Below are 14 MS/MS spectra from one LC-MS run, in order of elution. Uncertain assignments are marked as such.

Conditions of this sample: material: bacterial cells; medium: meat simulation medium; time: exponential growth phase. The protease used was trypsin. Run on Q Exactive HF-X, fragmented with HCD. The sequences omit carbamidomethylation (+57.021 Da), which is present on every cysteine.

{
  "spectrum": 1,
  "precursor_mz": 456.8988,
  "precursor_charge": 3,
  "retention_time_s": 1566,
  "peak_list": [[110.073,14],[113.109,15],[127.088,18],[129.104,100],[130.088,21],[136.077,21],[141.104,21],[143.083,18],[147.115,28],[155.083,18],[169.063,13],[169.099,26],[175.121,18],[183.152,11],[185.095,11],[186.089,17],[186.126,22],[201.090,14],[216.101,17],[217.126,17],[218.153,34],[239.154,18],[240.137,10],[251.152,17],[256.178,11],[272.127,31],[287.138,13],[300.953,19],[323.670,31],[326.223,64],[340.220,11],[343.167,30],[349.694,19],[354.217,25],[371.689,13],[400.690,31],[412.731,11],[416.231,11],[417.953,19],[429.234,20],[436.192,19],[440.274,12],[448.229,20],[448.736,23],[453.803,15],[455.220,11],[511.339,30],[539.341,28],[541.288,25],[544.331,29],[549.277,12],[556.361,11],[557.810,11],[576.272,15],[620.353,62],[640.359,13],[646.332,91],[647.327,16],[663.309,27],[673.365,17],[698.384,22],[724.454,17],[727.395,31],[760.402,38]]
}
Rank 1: no peptide assigned
Observed mass: 1367.675 Da

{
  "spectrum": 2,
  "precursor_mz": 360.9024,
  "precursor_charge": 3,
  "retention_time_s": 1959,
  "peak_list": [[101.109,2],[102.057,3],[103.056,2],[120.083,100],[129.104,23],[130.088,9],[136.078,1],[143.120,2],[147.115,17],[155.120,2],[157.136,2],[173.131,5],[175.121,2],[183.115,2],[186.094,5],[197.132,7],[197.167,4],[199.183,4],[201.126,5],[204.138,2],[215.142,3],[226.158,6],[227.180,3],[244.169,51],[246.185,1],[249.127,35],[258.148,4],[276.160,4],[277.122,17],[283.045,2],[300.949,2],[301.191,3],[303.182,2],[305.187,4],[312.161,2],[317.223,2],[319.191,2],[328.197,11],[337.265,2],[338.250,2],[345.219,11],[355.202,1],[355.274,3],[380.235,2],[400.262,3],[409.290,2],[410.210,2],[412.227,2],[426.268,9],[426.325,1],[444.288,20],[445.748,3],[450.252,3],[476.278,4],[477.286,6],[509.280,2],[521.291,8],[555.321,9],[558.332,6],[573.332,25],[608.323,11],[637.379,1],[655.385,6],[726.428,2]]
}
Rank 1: KLLAPGTT[Dehydrated]AVK
Posterior probability: 25%
Lower-ranked matches: KLLAPGT[Dehydrated]TAVK (confidence 10%); something unlisted (confidence 65%)
Localization is not certain.
Observed mass: 1079.685 Da
Peak labels (first sequence):
a1	101.109
y1-H2O	129.104
y1-NH3	130.088
y1	147.115
y2	246.185
y3	317.223
y7-H2O²⁺	319.191
y7²⁺	328.197
b3-H2O	337.265
b3-NH3	338.250
y8-NH3²⁺	355.202
b3	355.274
y4	400.262
b4-NH3	409.290
y6	558.332
y7-H2O	637.379
y7	655.385
y8	726.428

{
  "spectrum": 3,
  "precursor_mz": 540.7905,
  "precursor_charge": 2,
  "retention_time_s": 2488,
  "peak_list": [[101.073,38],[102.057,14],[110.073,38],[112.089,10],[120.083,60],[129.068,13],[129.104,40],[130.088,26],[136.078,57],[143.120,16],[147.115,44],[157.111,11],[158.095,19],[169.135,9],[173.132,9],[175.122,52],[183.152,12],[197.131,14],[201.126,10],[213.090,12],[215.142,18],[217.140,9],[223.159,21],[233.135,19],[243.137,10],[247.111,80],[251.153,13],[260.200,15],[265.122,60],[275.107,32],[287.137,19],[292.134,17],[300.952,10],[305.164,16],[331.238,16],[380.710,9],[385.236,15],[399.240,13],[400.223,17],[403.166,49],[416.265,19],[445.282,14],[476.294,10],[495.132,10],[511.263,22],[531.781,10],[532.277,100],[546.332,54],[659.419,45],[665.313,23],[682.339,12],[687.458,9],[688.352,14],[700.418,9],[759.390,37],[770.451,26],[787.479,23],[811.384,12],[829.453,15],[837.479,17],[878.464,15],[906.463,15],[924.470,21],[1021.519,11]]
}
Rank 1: RLEW[Dioxidation]AAFR
Posterior probability: 45%
Lower-ranked matches: RIEW[Dioxidation]AAFR (confidence 45%)
The sequence fits with Ile and with Leu.
Observed mass: 1079.566 Da
Peak labels (first sequence):
immonium E	102.057
immonium R-NH3	112.089
immonium F	120.083
y1-H2O	157.111
y1-NH3	158.095
y1	175.122
y2-NH3	305.164
b3	399.240
precursor-H2O²⁺	531.781
precursor-NH3²⁺	532.277
y5-NH3	665.313
y5	682.339
b5	688.352
b6	759.390
y6	811.384
a7	878.464
b7	906.463
y7	924.470

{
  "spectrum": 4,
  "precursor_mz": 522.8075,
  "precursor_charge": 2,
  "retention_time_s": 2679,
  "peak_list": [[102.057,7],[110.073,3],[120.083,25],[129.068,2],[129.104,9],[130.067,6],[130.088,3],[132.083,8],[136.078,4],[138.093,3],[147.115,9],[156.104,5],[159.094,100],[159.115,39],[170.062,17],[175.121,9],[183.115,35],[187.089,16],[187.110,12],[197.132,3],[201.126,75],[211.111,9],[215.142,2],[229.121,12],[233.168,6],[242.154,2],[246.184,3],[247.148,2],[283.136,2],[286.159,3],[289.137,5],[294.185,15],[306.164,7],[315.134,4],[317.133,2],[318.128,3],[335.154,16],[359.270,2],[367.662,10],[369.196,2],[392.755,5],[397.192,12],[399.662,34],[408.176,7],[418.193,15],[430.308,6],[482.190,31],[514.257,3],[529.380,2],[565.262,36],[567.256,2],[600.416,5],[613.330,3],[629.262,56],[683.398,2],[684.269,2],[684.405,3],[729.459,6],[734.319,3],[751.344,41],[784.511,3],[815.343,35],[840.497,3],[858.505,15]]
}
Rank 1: SVEEAVALVK
Posterior probability: 90%
Matched intensity: 15%
Observed mass: 1043.600 Da
Peak labels:
immonium E	102.057
y1-H2O	129.104
y1-NH3	130.088
y1	147.115
a2	159.115
b2	187.110
y2	246.184
y3	359.270
y4	430.308
y5	529.380
y6	600.416
y7	729.459
y8-H2O	840.497
y8	858.505

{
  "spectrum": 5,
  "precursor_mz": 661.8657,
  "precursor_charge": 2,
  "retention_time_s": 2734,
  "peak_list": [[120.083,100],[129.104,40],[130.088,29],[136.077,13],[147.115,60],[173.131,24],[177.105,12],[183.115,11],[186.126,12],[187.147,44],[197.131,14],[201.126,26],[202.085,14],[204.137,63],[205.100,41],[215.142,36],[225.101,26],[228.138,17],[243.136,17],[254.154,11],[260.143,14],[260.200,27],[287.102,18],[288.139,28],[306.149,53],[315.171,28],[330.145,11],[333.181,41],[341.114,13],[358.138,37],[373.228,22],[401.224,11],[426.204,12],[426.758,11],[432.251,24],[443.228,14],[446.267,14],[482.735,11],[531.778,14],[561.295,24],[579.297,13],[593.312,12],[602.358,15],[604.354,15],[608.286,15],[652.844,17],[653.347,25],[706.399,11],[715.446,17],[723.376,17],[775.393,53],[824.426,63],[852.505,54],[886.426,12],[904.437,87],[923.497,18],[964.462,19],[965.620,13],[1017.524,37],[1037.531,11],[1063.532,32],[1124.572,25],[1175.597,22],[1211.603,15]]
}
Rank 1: N[Deamidated]GNAIHIENVIK
Posterior probability: 98%
Matched intensity: 27%
Source protein: Glycine--tRNA ligase beta subunit (glyS, A0AAW9K0B3)
Taxon: Carnobacterium maltaromaticum
Observed mass: 1321.717 Da
Peak labels:
y1-H2O	129.104
y1-NH3	130.088
y1	147.115
y2	260.200
b3	287.102
a4	330.145
b4-NH3	341.114
b4	358.138
y7²⁺	426.758
b9²⁺	482.735
y5	602.358
y11²⁺	604.354
b6	608.286
precursor-NH3²⁺	653.347
y6	715.446
y7	852.505
b9	964.462
b10	1063.532

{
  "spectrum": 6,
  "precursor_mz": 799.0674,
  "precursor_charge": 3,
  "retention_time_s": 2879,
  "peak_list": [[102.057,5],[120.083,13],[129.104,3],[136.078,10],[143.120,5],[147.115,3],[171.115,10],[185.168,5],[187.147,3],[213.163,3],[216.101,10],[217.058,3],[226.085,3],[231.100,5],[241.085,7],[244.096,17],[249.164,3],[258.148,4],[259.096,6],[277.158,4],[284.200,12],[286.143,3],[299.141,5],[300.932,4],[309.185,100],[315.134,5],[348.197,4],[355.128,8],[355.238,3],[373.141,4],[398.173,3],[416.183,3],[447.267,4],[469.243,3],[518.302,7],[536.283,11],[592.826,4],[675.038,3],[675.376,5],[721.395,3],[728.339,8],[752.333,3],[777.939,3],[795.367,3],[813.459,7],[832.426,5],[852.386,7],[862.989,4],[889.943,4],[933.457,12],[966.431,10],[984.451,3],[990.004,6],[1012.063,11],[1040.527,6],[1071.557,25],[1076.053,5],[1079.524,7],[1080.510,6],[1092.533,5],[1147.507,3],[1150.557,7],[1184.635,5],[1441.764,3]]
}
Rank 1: NEATLSDGEAQLNAAKEEFQTK as its M+1 isotope
Posterior probability: 90%
Matched intensity: 22%
Source protein: FtsX-like permease family protein (RAK27_01070, A0AAW9K4I5)
Taxon: Carnobacterium maltaromaticum
Observed mass: 2394.180 Da (M+1 peak)
Peak labels:
immonium E	102.057
immonium F	120.083
y1-H2O	129.104
y1	147.115
a2	216.101
b2-H2O	226.085
b2	244.096
b3	315.134
int(DGEA)	373.141
b4-H2O	398.173
b4	416.183
y15²⁺	832.426
y16²⁺	889.943
y17²⁺	933.457
y18²⁺	990.004
y19²⁺	1040.527
y20²⁺	1076.053

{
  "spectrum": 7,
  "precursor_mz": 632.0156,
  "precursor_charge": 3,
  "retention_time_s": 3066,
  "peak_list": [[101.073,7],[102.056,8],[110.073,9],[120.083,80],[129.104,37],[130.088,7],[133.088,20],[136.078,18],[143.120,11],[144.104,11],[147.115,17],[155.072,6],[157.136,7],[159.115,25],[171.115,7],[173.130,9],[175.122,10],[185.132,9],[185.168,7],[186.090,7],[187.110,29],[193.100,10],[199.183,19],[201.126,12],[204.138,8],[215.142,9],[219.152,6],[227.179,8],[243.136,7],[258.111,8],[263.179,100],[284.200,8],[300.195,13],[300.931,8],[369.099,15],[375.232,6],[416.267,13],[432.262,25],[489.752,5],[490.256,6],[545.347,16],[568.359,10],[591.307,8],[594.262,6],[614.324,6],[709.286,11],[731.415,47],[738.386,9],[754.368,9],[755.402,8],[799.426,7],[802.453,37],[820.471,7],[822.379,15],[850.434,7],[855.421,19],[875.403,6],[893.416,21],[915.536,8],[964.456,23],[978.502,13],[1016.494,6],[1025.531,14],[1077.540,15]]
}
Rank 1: IKGSFSTEQLAGEIGLSR as its M+1 isotope
Posterior probability: 90%
Matched intensity: 30%
Source protein: Transcriptional regulatory protein (RAK27_14210, A0AAW9K4Z9)
Taxon: Carnobacterium maltaromaticum
Observed mass: 1893.025 Da (M+1 peak)
Peak labels:
immonium Q	101.073
immonium E	102.056
immonium F	120.083
y1	175.122
int(AGE)	258.111
int(IGL)	284.200
y4	432.262
b9²⁺	489.752
b9²⁺ iso1	490.256
y5	545.347
y7	731.415
y8	802.453
b8	850.434
y9	915.536
b9	978.502

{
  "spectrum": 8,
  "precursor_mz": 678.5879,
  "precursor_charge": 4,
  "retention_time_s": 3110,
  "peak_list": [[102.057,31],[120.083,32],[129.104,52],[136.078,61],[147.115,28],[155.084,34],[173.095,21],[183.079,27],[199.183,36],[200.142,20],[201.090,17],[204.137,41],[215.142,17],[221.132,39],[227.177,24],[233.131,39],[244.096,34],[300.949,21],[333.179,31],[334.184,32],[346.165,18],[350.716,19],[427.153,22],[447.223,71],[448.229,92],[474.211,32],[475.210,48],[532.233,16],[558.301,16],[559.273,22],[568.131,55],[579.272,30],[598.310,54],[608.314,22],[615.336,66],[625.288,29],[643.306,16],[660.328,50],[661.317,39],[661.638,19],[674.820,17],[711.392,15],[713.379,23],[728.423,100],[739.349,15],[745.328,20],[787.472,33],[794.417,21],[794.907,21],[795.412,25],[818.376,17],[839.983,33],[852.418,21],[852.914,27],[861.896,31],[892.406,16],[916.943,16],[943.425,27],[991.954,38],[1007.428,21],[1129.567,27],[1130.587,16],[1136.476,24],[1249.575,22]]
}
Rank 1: KIVCNLPYSGTEVLEDFGEHQM[Oxidation]K as its M+1 isotope
Posterior probability: 98%
Matched intensity: 39%
Source protein: Phosphopentomutase (deoB, A0AAW9K3T7)
Taxon: Carnobacterium maltaromaticum
Observed mass: 2710.322 Da (M+1 peak)
Peak labels:
immonium E	102.057
immonium F	120.083
y1-H2O	129.104
immonium Y	136.078
y1	147.115
y4	559.273
b5-NH3	598.310
b11-H2O²⁺	608.314
b5	615.336
y10²⁺	625.288
y17³⁺	661.638
y11²⁺	674.820
b6-NH3	711.392
b6	728.423
y12²⁺	739.349
y6	745.328
y14²⁺	818.376
y15²⁺	861.896
y7	892.406
y16²⁺	943.425
y17²⁺	991.954
y8	1007.428
y9	1136.476
y10	1249.575

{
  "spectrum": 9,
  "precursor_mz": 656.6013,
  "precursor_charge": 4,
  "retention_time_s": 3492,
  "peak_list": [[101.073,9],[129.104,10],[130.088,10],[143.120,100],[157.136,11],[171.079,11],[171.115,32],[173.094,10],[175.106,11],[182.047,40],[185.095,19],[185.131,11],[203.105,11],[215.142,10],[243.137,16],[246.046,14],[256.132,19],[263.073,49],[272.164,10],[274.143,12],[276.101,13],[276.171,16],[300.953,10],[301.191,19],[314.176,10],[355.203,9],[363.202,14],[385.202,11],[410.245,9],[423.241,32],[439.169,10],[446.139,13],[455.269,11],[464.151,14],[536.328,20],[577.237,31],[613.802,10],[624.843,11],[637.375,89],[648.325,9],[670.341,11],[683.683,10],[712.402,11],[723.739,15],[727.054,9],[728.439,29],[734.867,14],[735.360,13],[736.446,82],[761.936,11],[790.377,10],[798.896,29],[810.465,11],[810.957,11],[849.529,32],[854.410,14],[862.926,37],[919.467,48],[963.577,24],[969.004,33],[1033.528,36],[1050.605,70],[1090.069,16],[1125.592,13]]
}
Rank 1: GITTALEVLQQEIADRDYKDSTR as its M+1 isotope
Posterior probability: 99%
Matched intensity: 38%
Source protein: Cytidylate kinase (cmk, A0AAW9K8D0)
Taxon: Carnobacterium maltaromaticum
Observed mass: 2622.376 Da (M+1 peak)
Peak labels:
immonium Q	101.073
a2	143.120
b2	171.115
int(TTA-H2O)	256.132
b3	272.164
int(TTA)	274.143
y2	276.171
int(ALE)	314.176
b4-H2O	355.203
y3	363.202
y6²⁺	385.202
y10²⁺	613.802
y11²⁺	670.341
y18³⁺	727.054
y12²⁺	734.867
y13-NH3²⁺	790.377
y13²⁺	798.896
y14-NH3²⁺	854.410
y14²⁺	862.926
y15²⁺	919.467
y16²⁺	969.004
y17²⁺	1033.528
y18²⁺	1090.069
y19²⁺	1125.592

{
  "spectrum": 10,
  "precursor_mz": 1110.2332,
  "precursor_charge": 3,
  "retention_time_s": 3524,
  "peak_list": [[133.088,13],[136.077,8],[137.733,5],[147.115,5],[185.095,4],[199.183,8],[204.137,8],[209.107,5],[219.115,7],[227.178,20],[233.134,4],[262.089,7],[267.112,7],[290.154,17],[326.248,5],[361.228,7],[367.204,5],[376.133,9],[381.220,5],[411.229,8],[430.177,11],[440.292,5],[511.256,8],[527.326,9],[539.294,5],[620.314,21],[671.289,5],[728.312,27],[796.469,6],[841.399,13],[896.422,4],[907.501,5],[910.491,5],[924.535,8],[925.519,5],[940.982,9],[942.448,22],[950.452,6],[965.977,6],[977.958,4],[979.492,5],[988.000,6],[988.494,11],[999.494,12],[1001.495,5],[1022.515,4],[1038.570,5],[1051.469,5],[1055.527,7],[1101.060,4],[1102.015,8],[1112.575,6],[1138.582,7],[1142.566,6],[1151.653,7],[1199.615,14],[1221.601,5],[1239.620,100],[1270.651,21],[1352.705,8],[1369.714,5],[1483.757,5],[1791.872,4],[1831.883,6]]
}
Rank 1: ILVNSPTAQGGIGDLYNNM[Oxidation]IPSLTLGCGSYGK as its M+2 isotope
Posterior probability: 70%
Lower-ranked matches: ILVNSPTAQGGIGDLYN[Deamidated]NM[Oxidation]IPSLTLGCGSYGK as its M+1 isotope (confidence 15%); ILVNSPTAQGGIGDLYNN[Deamidated]M[Oxidation]IPSLTLGCGSYGK as its M+1 isotope (confidence 10%)
Either deamidation, or the instrument picked a heavier isotope.
Observed mass: 3327.678 Da (M+2 peak)
Peak labels (first sequence):
immonium Y	136.077
y1	147.115
int(SP)	185.095
a2	199.183
y2	204.137
b2	227.178
int(NM[Oxidation])	262.089
b3	326.248
y3	367.204
int(NNM[Oxidation])	376.133
b4	440.292
y5	511.256
b5	527.326
y12²⁺	620.314
y6	671.289
y7	728.312
b8	796.469
y8	841.399
b9-NH3	907.501
b9	924.535
y9	942.448
b11	1038.570
y10	1055.527
y11	1142.566
b12	1151.653
y12-H2O	1221.601
y12	1239.620
y13	1352.705

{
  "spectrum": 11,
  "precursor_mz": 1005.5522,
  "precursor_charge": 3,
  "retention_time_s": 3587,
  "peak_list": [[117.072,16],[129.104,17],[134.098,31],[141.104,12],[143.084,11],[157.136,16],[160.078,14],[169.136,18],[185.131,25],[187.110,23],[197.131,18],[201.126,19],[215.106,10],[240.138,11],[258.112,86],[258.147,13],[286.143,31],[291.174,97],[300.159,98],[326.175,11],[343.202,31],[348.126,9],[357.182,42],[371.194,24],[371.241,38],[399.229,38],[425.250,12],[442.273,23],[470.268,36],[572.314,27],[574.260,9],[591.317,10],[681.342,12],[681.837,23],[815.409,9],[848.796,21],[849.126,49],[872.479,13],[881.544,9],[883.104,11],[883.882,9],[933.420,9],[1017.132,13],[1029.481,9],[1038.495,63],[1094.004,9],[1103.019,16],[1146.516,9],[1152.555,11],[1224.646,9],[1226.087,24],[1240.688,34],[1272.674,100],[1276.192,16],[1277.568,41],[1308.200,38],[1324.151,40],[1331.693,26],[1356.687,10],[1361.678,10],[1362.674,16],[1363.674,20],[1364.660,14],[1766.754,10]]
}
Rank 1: LADVAPTM[Oxidation]LDLLGVEKPVEMTGESLIQK as its M+1 isotope
Posterior probability: 55%
Lower-ranked matches: something unlisted (confidence 45%)
Observed mass: 3013.635 Da (M+1 peak)
Peak labels:
y1-H2O	129.104
a2	157.136
b2	185.131
y2-NH3	258.147
int(ADV)	286.143
b3	300.159
int(PVE)	326.175
int(ADVA)	357.182
b4	399.229
a5	442.273
b5	470.268
int(PTM[Oxidation]LD)	574.260
b8	815.409
y23-CH4SO²⁺	1240.688
y23²⁺	1272.674
y24²⁺	1308.200
y12	1331.693

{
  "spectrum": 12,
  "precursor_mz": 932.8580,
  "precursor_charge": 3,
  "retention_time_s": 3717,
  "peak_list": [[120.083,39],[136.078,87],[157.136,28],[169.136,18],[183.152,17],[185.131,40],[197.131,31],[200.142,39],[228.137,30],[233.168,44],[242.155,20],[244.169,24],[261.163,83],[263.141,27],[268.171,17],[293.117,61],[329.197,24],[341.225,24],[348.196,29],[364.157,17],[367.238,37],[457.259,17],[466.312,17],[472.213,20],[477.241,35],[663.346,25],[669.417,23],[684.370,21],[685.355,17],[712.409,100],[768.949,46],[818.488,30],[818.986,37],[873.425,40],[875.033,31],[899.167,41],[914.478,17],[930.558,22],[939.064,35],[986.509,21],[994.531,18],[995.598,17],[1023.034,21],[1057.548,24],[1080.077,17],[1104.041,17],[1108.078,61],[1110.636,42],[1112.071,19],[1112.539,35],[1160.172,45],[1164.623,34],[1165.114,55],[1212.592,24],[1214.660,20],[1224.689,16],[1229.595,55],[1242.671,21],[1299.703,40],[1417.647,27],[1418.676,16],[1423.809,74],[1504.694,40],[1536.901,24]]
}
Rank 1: LAYEVDDIQIVLPSDIDKVVIQPGR as its M+1 isotope
Posterior probability: 99%
Matched intensity: 41%
Source protein: Class C sortase (CNY62_04235, A0A1D2LLJ2)
Taxon: Brochothrix thermosphacta
Observed mass: 2795.552 Da (M+1 peak)
Peak labels:
immonium Y	136.078
a2	157.136
b2	185.131
y3	329.197
int(QIV)	341.225
b3	348.196
int(AYE)	364.157
y4	457.259
int(DDIQ)	472.213
b4	477.241
y6	669.417
y13²⁺	712.409
y14²⁺	768.949
y15²⁺	818.488
y15²⁺ iso1	818.986
y16²⁺	875.033
y17-NH3²⁺	930.558
y17²⁺	939.064
y18²⁺	995.598
y20²⁺	1110.636
y21²⁺	1160.172
y22²⁺	1224.689
y13	1423.809
y14	1536.901

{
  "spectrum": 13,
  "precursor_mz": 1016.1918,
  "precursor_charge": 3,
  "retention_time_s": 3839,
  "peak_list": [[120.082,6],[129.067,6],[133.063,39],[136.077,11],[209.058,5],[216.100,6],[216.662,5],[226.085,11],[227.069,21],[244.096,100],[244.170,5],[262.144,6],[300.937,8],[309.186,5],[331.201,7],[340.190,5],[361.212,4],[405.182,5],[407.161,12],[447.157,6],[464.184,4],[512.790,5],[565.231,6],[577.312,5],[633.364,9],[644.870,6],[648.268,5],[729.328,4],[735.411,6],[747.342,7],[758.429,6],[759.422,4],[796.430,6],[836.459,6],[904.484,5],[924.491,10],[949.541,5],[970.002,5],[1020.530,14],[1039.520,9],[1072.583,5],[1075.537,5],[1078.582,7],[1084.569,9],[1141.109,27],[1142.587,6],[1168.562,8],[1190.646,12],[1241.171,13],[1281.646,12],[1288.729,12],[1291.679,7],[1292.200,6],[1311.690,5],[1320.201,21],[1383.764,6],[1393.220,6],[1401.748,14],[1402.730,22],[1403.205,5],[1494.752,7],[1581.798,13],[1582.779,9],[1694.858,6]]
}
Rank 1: DQYGTTVLQTMLLSNVLEDQYGSKVDK as its M+1 isotope
Posterior probability: 99%
Matched intensity: 65%
Source protein: Foldase protein PrsA (prsA, A0AAW9K2S6)
Taxon: Carnobacterium maltaromaticum
Observed mass: 3045.554 Da (M+1 peak)
Peak labels:
immonium Y	136.077
a2	216.100
b2-H2O	226.085
b2-NH3	227.069
b2	244.096
y2	262.144
y3	361.212
b3	407.161
b4-NH3	447.157
b4	464.184
b5	565.231
y6	633.364
b6-H2O	648.268
b7-H2O	747.342
y7	796.430
y16²⁺	904.484
y8	924.491
y17²⁺	970.002
y18²⁺	1020.530
y9	1039.520
y19²⁺	1084.569
y20²⁺	1141.109
y10	1168.562
y21²⁺	1190.646
y22²⁺	1241.171
y11	1281.646
y23²⁺	1291.679
y24-NH3²⁺	1311.690
y24²⁺	1320.201
y25-NH3²⁺	1393.220
y25²⁺	1401.748
y13	1494.752
y14	1581.798
y15	1694.858

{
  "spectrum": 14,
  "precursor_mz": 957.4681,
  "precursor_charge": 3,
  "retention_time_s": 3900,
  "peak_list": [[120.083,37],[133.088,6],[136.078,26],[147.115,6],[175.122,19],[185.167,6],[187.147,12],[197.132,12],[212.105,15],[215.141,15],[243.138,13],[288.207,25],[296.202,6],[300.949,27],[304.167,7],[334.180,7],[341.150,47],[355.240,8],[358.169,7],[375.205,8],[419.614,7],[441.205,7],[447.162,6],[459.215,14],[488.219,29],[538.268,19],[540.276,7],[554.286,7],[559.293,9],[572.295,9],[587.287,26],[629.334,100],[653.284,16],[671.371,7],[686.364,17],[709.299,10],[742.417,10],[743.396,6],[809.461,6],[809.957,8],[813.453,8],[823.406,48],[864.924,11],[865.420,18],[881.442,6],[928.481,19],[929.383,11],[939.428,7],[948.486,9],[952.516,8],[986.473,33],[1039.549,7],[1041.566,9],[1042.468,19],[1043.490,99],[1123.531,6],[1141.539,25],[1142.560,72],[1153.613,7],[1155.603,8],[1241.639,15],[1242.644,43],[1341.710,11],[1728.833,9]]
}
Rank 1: MEADYVGYLVPNEFVVGYGLDYAER as its M+1 isotope
Posterior probability: 98%
Matched intensity: 63%
Source protein: Hypoxanthine phosphoribosyltransferase (hpt, A0AAW9K293)
Taxon: Carnobacterium maltaromaticum
Observed mass: 2869.382 Da (M+1 peak)
Peak labels:
immonium F	120.083
immonium Y	136.078
y1	175.122
int(VP)	197.132
int(PN)	212.105
y2	304.167
int(GYL)	334.180
int(PNE)	341.150
y3-NH3	358.169
y3	375.205
b4	447.162
int(PNEF)	488.219
y4	538.268
int(PNEFV)	587.287
y5	653.284
int(PNEFVV)	686.364
b6	709.299
y7	823.406
y15²⁺	864.924
y15²⁺ iso1	865.420
b8	929.383
y8	986.473
b9	1042.468
y9	1043.490
b10-H2O	1123.531
b10	1141.539
y10	1142.560
y11	1241.639
y11 iso1	1242.644
y15	1728.833